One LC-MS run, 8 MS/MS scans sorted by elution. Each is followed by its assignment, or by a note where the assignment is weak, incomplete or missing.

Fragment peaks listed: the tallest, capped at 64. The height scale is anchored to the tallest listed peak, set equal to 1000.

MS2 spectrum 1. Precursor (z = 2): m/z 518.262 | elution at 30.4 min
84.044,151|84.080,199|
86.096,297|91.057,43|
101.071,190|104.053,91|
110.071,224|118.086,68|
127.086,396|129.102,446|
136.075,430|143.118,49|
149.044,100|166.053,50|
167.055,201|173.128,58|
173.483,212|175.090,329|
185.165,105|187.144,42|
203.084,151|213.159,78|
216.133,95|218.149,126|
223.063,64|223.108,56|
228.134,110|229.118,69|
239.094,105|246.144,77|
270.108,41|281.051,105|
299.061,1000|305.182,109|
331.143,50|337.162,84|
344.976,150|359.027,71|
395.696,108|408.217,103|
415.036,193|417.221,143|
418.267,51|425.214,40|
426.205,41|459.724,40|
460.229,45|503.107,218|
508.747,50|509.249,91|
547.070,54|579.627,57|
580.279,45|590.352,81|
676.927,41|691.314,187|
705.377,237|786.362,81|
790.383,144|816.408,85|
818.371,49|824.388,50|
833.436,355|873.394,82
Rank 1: AMQDATLSKA (confidence 0.95)
PTMs: none; Monoisotopic mass: 1034.5066 Da; Explained intensity: 31%; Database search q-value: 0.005
Peaks accounted for: 218.15 y2, 305.18 y3, 418.27 y4, 590.35 y6, 705.38 y7, 833.44 y8, 417.22 y8²⁺, 203.08 b2, 331.14 b3, 818.37 b8, 816.41 y8-NH3, 408.22 y8-H2O²⁺, 175.09 a2, 84.04 Imm-Q-NH3, 84.08 Imm-K-NH3, 86.10 Imm-L/I, 101.07 Imm-Q, 104.05 Imm-M

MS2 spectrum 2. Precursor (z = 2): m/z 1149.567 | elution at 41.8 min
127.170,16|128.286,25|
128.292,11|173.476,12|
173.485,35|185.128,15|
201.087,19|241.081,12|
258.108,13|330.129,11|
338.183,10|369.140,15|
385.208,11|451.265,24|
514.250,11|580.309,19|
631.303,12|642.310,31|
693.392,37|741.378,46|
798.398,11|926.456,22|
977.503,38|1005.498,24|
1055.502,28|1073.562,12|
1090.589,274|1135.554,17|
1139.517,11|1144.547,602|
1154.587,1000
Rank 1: no peptide assigned

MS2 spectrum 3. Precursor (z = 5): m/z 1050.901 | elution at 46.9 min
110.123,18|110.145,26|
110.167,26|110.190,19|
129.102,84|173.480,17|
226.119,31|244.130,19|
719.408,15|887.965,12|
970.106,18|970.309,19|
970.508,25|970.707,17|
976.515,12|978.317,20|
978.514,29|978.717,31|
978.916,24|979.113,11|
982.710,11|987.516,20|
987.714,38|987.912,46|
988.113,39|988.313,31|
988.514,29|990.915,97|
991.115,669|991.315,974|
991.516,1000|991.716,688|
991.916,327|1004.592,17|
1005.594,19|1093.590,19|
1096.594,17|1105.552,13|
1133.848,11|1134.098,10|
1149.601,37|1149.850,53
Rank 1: none found

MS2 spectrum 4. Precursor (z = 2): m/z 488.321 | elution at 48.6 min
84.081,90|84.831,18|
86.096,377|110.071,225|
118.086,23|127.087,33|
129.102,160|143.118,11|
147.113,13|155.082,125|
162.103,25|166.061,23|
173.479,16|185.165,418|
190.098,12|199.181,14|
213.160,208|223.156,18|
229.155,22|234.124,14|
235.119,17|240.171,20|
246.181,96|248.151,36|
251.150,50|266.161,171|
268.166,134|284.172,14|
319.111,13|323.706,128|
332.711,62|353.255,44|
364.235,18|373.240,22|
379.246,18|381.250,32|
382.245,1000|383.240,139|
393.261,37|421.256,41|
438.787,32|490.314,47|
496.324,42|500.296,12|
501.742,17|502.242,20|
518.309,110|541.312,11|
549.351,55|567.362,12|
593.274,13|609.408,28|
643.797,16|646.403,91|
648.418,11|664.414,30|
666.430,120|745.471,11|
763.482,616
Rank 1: VLPGLIHKV (confidence 0.99)
PTMs: none; Monoisotopic mass: 974.6277 Da; Explained intensity: 82%; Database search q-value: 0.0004
Peaks accounted for: 118.09 y1, 246.18 y2, 383.24 y3, 496.32 y4, 609.41 y5, 666.43 y6, 763.48 y7, 382.25 y7²⁺, 438.79 y8²⁺, 213.16 b2, 229.16 y2-NH3, 185.17 a2, 127.09 int. PG-CO, 155.08 int. PG, 223.16 int. IH-CO, 251.15 int. IH, 266.16 int. HK, 268.17 int. LPG, 364.24 int. LIH, 379.25 int. IHK, 381.25 int. LPGL, 421.26 int. GLIH, 518.31 int. PGLIH, 646.40 int. PGLIHK, 84.08 Imm-K-NH3, 86.10 Imm-L/I, 110.07 Imm-H

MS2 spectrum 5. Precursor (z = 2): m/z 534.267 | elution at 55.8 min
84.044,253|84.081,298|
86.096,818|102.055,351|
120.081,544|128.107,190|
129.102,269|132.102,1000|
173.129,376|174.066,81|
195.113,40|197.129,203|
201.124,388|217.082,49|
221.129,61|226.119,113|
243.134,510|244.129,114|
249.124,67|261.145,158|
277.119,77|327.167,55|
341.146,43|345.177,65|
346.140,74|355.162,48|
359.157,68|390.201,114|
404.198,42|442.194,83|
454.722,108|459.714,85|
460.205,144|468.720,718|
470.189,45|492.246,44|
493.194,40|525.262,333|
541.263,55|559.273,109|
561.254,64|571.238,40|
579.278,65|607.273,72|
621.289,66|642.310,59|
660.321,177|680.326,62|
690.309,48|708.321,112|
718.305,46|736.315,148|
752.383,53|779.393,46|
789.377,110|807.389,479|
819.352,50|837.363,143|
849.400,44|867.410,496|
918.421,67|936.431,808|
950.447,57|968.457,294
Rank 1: ESKSFEVEL (confidence 0.90)
PTMs: none; Monoisotopic mass: 1066.5183 Da; Explained intensity: 63%; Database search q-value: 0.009
Peaks accounted for: 132.10 y1, 261.15 y2, 217.08 b2, 345.18 b3, 579.28 b5, 708.32 b6, 807.39 b7, 404.20 b7²⁺, 936.43 b8, 468.72 b8²⁺, 243.13 y2-H2O, 327.17 b3-H2O, 690.31 b6-H2O, 789.38 b7-H2O, 918.42 b8-H2O, 459.71 b8-H2O²⁺, 460.21 b8-NH3²⁺, 102.06 a1, 680.33 a6, 779.39 a7, 525.26 p-H2O²⁺, 249.12 int. FE-CO, 277.12 int. FE, 492.25 int. KSFE, 84.04 Imm-E-H2O, 84.08 Imm-K-NH3, 86.10 Imm-L/I, 120.08 Imm-F

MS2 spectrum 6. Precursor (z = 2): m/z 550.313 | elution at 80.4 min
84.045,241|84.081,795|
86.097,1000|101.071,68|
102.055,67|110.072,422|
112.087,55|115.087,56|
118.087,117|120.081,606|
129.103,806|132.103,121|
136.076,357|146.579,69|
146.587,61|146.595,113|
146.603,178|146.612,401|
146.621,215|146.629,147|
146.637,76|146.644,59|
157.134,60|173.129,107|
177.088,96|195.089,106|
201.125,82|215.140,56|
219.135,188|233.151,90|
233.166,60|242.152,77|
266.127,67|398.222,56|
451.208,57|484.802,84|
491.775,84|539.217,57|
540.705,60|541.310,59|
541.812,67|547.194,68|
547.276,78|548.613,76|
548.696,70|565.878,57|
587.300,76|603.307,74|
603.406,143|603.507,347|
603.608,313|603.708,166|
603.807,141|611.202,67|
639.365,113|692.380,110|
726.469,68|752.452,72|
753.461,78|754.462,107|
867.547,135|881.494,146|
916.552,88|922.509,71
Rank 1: FLHQLLETV (confidence 0.80)
Peaks accounted for: 118.09 y1, 219.14 y2, 398.22 b3, 639.37 b5, 752.45 b6, 881.49 b7, 491.78 b8²⁺, 201.13 y2-H2O, 233.17 a2, 541.31 p-H2O²⁺, 84.05 Imm-E-H2O, 86.10 Imm-L/I, 101.07 Imm-Q, 102.06 Imm-E, 110.07 Imm-H, 120.08 Imm-F, 541.81 p-H2O²⁺+i

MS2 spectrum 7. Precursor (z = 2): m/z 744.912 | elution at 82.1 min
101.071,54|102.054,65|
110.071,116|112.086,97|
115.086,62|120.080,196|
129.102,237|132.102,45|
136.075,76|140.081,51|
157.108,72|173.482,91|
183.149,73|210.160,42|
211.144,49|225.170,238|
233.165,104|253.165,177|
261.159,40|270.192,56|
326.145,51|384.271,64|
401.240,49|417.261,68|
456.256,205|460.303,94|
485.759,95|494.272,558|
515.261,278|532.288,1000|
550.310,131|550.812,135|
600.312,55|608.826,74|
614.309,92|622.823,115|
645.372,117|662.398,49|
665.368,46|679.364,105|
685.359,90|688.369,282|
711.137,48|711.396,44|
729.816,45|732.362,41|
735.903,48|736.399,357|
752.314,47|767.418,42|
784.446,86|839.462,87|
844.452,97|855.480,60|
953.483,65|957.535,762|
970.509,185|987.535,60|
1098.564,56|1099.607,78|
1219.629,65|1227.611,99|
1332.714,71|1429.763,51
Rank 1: RLFDLRADQELL (confidence 0.70); or RLFDLRADQELI (confidence 0.30)
Mass alone cannot separate the I and L versions.
Peaks accounted for (top candidate): 132.10 y1, 844.45 y7, 957.54 y8, 1219.63 y10, 1332.71 y11, 270.19 b2, 417.26 b3, 532.29 b4, 645.37 b5, 401.24 b6²⁺, 987.54 b8, 494.27 b8²⁺, 622.82 b10²⁺, 679.36 b11²⁺, 253.17 b2-NH3, 515.26 b4-NH3, 784.45 b6-NH3, 855.48 b7-NH3, 970.51 b8-NH3, 485.76 b8-NH3²⁺, 1098.56 b9-NH3, 1227.61 b10-NH3, 614.31 b10-NH3²⁺, 735.90 p-H2O²⁺, 736.40 p-NH3²⁺, 233.17 int. LF-CO, 261.16 int. LF, 456.26 int. DLRA, 101.07 Imm-Q, 102.05 Imm-E, 112.09 Imm-R-NH3, 120.08 Imm-F

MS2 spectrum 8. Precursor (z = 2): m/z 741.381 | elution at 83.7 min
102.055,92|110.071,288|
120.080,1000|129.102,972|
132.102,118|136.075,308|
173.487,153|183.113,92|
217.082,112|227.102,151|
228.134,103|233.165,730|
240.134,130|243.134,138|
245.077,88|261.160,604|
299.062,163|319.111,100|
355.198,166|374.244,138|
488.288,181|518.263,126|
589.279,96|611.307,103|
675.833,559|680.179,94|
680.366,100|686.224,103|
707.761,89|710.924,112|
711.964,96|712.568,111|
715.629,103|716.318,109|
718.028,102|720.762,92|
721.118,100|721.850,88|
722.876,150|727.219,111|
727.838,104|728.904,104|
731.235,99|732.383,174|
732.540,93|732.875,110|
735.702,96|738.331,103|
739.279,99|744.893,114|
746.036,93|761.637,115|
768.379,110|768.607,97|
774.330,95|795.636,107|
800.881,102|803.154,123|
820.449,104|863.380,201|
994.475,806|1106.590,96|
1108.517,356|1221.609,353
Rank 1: FLLNPEKYTDEL (confidence 0.95)
PTMs: none; Monoisotopic mass: 1480.7450 Da; Explained intensity: 53%; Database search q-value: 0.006
Peaks accounted for: 132.10 y1, 768.38 y6, 994.48 y8, 1108.52 y9, 261.16 b2, 374.24 b3, 488.29 b4, 1106.59 b9, 1221.61 b10, 611.31 b10²⁺, 675.83 b11²⁺, 243.13 y2-H2O, 233.17 a2, 217.08 int. TD, 227.10 int. PE, 228.13 int. LN, 245.08 int. DE, 355.20 int. PEK, 518.26 int. PEKY, 102.06 Imm-E, 120.08 Imm-F, 136.08 Imm-Y

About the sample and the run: Source species: Homo sapiens. Recorded for this sample: run type: fraction series; strain: SK-N-MC expressing HLA-A*02:01; material: cells; health: Ewing sarcoma; treatment: interferon gamma; dose: 100 IU/mL; time: 24 h; extract: HLA class I peptides (bb7.2 immunoprecipitation); fraction: 10. These are peptides measured without any protease digest. Spectra were acquired by HCD fragmentation; the instrument was Orbitrap Fusion.